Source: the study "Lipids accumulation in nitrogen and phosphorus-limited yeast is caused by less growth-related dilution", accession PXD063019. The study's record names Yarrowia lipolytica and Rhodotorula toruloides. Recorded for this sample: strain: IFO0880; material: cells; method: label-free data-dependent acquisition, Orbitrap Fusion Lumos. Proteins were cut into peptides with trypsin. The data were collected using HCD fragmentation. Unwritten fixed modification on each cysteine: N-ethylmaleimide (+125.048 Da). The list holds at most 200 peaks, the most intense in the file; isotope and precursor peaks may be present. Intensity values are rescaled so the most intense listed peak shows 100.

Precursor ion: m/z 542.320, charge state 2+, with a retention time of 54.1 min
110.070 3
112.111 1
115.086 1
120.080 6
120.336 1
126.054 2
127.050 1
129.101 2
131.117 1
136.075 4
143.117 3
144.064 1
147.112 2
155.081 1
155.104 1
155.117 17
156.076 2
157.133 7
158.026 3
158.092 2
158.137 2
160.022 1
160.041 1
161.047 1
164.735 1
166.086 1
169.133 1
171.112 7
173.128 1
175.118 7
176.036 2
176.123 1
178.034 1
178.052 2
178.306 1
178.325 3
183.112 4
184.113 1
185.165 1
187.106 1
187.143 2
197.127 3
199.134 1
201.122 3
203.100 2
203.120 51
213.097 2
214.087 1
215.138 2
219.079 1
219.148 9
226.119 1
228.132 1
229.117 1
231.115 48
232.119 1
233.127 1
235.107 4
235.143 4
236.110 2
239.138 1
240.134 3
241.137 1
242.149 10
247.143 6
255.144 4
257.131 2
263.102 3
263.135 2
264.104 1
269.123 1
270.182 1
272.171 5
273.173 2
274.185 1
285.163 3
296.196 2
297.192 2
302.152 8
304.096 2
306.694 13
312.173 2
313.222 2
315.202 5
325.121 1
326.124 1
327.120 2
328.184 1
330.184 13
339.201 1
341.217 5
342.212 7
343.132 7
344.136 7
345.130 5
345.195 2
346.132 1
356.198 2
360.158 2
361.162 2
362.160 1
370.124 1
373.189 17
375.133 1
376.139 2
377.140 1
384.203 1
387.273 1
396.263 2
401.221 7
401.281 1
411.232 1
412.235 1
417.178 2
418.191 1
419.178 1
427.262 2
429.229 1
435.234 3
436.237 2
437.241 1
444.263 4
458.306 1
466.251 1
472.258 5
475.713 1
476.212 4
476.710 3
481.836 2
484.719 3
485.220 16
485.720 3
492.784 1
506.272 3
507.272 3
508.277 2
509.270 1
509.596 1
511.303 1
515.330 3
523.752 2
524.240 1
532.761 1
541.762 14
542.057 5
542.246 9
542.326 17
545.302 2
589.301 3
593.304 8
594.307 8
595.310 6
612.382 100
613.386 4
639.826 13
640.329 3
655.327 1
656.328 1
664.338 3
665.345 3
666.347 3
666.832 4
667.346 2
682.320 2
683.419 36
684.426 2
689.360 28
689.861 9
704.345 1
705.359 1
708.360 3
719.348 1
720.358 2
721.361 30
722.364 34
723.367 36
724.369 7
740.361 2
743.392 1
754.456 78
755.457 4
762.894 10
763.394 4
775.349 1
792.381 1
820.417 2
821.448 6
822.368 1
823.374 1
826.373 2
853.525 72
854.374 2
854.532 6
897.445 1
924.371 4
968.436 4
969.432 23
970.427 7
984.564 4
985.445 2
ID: VMVAAPGALVR (0.99)
Mods: none
Elemental formula: C48H86N14O12S
Theoretical neutral mass: 1082.6270 Da
Matched intensity: 47%
Bonds covered: 10 of 10
Ion assignments: 175.118 y1, 274.185 y2, 387.273 y3, 458.306 y4, 515.330 y5, 612.382 y6, 306.694 y6(2+), 683.419 y7, 342.212 y7(2+), 754.456 y8, 853.525 y9, 427.262 y9(2+), 984.564 y10, 492.784 y10(2+), 231.115 b2, 330.184 b3, 401.221 b4, 472.258 b5, 158.092 y1-NH3, 312.173 b3-H2O, 203.120 a2, 444.263 a5, 143.117 internal VA-CO, 155.081 internal PG, 171.112 internal VA, 226.119 internal APG, 240.134 internal AAP, 242.149 internal VAA, 302.152 internal MVA, 339.201 internal VAAP, 341.217 internal GALV, 373.189 internal MVAA, 176.123 y1 iso1, 232.119 b2 iso1, 241.137 internal AAP iso1, 613.386 y6 iso1, 684.426 y7 iso1, 755.457 y8 iso1, 854.532 y9 iso1